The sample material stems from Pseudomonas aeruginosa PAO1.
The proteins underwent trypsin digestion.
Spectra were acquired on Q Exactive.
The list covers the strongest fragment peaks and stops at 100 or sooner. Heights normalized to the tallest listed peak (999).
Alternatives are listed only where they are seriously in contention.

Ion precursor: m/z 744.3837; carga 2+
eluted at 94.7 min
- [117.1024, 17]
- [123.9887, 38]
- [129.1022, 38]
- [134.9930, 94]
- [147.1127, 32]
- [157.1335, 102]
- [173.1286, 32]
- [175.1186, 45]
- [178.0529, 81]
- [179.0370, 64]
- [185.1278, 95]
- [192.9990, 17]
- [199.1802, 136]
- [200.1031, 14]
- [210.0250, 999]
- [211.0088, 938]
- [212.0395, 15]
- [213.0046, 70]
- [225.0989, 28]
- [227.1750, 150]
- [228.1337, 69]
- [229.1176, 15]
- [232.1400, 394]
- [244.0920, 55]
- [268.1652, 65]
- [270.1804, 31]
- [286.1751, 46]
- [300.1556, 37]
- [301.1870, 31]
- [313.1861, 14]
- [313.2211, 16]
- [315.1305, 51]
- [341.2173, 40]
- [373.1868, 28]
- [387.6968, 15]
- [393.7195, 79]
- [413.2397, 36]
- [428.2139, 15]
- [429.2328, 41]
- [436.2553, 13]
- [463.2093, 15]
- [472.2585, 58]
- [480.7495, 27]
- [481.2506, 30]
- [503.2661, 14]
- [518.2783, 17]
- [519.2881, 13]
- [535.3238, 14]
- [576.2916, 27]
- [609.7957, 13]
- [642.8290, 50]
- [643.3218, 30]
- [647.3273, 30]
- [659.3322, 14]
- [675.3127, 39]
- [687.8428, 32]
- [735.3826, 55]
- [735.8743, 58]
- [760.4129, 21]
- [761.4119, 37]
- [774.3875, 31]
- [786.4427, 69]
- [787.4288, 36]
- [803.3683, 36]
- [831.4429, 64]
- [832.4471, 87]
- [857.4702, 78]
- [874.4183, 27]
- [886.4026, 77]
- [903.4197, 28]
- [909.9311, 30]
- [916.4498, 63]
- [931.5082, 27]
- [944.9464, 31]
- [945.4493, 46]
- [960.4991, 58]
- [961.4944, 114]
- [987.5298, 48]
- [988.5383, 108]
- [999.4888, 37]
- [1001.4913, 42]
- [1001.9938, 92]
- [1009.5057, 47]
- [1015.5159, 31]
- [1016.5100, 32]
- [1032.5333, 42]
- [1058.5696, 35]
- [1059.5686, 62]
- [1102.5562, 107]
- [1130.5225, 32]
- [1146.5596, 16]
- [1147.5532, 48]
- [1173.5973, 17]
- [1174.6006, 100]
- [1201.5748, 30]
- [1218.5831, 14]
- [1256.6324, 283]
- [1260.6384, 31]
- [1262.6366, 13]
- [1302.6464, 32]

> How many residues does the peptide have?
Its length is 14 residues.

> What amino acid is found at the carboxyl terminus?
Arginine, written R.

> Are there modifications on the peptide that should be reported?
No reportable modification.

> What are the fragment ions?
  175.1186 y1+
  232.1400 y2+
  503.2661 y4+
  774.3875 y7+
  387.6968 y7++
  903.4197 y8+
  1016.5100 y9+
  1147.5532 y10+
  1218.5831 y11+
  609.7957 y11++
  659.3322 y12++
  687.8428 y13++
  270.1804 b3+
  341.2173 b4+
  472.2585 b5+
  1256.6324 b12+
  886.4026 y8-NH3+
  999.4888 y9-NH3+
  1130.5225 y10-NH3+
  1201.5748 y11-NH3+
  313.2211 a4+
  735.3826 parent-H2O++
  735.8743 parent-NH3++
  228.1337 int(GVA)

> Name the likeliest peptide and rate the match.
{"IGVAMIEAAERDGR": 0.99}

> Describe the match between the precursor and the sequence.
Against the calculated m/z of 744.3854, the error is -2.3 ppm.

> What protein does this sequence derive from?
Cysteine synthase B (PA0399, Q9I6A1), residues 48 to 61.

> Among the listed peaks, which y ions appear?
y1, y2, y4, y7, y8, y9, y10, y11, y12 and y13.

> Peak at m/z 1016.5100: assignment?
For m/z 1016.5100, the assignment is y9+: the last 9 residues (IEAAERDGR), charge 1+.